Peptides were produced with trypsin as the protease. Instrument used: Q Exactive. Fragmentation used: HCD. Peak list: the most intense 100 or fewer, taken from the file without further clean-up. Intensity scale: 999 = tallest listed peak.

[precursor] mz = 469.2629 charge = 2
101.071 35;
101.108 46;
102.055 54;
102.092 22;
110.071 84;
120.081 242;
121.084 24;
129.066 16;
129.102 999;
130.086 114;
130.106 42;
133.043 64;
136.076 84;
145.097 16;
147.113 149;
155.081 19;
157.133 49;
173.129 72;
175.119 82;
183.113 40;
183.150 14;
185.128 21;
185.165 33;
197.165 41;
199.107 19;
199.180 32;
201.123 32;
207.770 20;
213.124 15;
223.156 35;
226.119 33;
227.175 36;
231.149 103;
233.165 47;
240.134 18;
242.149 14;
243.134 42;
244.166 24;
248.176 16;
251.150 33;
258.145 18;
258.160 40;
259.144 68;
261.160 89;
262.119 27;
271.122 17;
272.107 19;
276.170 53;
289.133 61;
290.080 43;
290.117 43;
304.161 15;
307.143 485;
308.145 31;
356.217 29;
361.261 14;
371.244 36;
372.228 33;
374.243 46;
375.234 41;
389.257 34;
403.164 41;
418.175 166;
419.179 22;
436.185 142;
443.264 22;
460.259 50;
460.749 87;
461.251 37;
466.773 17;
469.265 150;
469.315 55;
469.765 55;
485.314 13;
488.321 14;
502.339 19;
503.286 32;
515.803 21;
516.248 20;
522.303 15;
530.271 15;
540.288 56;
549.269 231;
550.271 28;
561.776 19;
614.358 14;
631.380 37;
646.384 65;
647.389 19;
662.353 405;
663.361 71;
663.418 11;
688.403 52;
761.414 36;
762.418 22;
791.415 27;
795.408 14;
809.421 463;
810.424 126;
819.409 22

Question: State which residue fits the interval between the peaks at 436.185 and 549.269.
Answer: The gap is 113.084, which matches leucine or isoleucine (L/I), residue mass 113.084.

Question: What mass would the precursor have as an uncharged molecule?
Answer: Result 936.511 Da; calc: (m/z − 1.00728) × 2.

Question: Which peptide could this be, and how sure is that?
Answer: KFLLEC[Carbamidomethyl]K
Posterior probability: 99%
Not ruled out: -

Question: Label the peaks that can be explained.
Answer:
| m/z | ion |
|---|---|
| 129.102 | y1-H2O |
| 307.143 | y2 |
| 809.421 | y6 |
| 662.353 | y5 |
| 120.081 | imm(F) |
| 549.269 | y4 |
| 418.175 | y3-H2O |
| 469.265 | parent++ |
| 147.113 | y1 |
| 436.185 | y3 |
| 810.424 | y6 isotope |
| 130.086 | y1-NH3 |
| 261.160 | internal FL |
| 460.749 | parent-NH3++ |
| 663.361 | y5 isotope |
| 259.144 | b2-NH3 |
| 133.043 | imm(C(cam)) |
| 289.133 | y2-H2O |
| 469.765 | parent++ isotope |
| 102.055 | imm(E) |
| 276.170 | b2 |
| 460.259 | parent-H2O++ |
| 233.165 | internal FL-CO |
| 101.108 | a1 |
| 374.243 | internal FLL |
| 290.080 | internal EC[Carbamidomethyl] |
| 290.117 | y2-NH3 |
| 130.106 | y1-H2O isotope |
| 243.134 | internal LE |
| 403.164 | internal LEC[Carbamidomethyl] |
| 258.160 | b2-H2O |
| 461.251 | parent-NH3++ isotope |
| 631.380 | b5 |
| 371.244 | b3-H2O |
| 227.175 | internal LL |
| 389.257 | b3 |
| 372.228 | b3-NH3 |
| 503.286 | internal FLLE |
| 199.180 | internal LL-CO |
| 308.145 | y2 isotope |
| 356.217 | internal LLE |
| 550.271 | y4 isotope |
| 791.415 | b6 |
| 121.084 | imm(F) isotope |
| 419.179 | y3-H2O isotope |
| 516.248 | internal LLEC[Carbamidomethyl] |
| 502.339 | b4 |
| 248.176 | a2 |
| 614.358 | b5-NH3 |
| 361.261 | a3 |
| 485.314 | b4-NH3 |

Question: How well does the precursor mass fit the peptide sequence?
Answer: The computed m/z is 469.2624; the error is therefore +1.0 ppm.